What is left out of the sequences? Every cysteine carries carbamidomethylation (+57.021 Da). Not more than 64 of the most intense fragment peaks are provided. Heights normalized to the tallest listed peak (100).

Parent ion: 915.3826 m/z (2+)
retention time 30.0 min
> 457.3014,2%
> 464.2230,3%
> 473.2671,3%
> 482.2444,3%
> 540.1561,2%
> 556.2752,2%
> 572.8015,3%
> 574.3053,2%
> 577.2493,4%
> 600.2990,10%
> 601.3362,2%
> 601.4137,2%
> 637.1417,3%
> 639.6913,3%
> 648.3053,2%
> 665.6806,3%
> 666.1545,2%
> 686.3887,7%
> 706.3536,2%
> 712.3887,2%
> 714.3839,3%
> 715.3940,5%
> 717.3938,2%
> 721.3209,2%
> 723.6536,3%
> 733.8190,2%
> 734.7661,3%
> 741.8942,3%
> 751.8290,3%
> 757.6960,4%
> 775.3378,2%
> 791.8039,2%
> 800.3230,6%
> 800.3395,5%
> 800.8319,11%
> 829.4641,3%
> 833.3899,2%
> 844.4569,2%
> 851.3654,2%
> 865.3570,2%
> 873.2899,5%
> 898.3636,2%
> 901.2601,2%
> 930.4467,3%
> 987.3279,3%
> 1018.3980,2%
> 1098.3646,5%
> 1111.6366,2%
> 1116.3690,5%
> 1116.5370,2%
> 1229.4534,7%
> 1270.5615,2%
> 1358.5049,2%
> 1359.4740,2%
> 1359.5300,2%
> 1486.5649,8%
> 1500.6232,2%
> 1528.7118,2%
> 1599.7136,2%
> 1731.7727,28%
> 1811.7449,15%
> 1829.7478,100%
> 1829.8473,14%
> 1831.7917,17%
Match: MVIQEIENS[Phospho]EDEEGK
Confidence: 99%
Other contenders: n/a
Molecular formula: C71H117N18O34PS | Theoretical neutral mass: 1828.7438 Da | Precursor error: +3.7 ppm | Explained intensity: 44% | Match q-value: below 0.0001 | Source protein: Sperm-associated antigen 1 (SPAG1, Q07617) | Protein's organism: Homo sapiens | Measured neutral mass: 1828.751 Da
Fragment assignments:
577.2493	y5+
686.3887	a6+
714.3839	b6+
791.8039	y13-NH3++
800.3230	y13++
873.2899	y7+
987.3279	y8+
1018.3980	y9-H3PO4+
1098.3646	y9-H2O+
1116.3690	y9+
1229.4534	y10+
1270.5615	b11-H3PO4+
1358.5049	y11+
1486.5649	y12+
1829.7478	p+

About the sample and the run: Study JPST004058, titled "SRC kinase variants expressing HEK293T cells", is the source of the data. The sample was sourced from Homo sapiens. Conditions of this sample: strain: HEK293T; material: cell lysate; extract: TiO2 phosphopeptide enrichment. Cleavage enzyme: trypsin.